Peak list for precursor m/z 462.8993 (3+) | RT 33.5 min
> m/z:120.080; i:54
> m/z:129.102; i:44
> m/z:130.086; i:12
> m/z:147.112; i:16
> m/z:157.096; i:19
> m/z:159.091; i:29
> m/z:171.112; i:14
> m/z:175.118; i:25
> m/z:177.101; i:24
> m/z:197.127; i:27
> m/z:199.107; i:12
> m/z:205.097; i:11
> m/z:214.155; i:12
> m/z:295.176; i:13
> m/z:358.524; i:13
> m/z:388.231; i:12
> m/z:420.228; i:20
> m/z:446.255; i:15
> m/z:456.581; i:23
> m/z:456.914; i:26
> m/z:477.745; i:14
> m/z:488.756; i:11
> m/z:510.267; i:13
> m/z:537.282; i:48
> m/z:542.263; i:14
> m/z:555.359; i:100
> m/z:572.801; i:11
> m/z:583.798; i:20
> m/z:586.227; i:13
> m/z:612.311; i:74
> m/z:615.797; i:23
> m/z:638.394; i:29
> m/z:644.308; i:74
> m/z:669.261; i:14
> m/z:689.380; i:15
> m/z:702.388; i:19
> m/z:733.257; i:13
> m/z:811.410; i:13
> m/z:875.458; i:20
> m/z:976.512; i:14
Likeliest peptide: VGFEDHM(+15.99)PGLLR (firm)
Mods: oxidation on M7
Formula: C61H95N17O18S
Error: -0.1 ppm
Matched intensity: 62%
Backbone bonds with an ion: 8 of 11
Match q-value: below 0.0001
Organism: Caenorhabditis elegans
Observed mass: 1385.676 Da
Order not shown by the fragments: P8-L11
Peak annotations: F immonium (120.08), a2 (129.10), b2 (157.10), internal-GL (171.11), y1 (175.12), internal-GF-CO (177.10), internal-GF (205.10), y7-CH4SO^2+ (388.23), y7^2+ (420.23), y8^2+ (477.75), y9-CH4SO^2+ (510.27), y9^2+ (542.26), y5 (555.36), y10-CH4SO^2+ (583.80), y11-CH4SO^2+ (612.31), y10^2+ (615.80), y6-CH4SO (638.39), y11^2+ (644.31), y6 (702.39)

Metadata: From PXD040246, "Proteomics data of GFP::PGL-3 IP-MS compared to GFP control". The specimen is from Caenorhabditis elegans. Conditions of this sample: material: embryos; treatment: heat stress (26 °C); extract: GFP-Trap immunoprecipitation. Digested with trypsin. Precursors were fragmented using HCD; instrument: Orbitrap Exploris 480.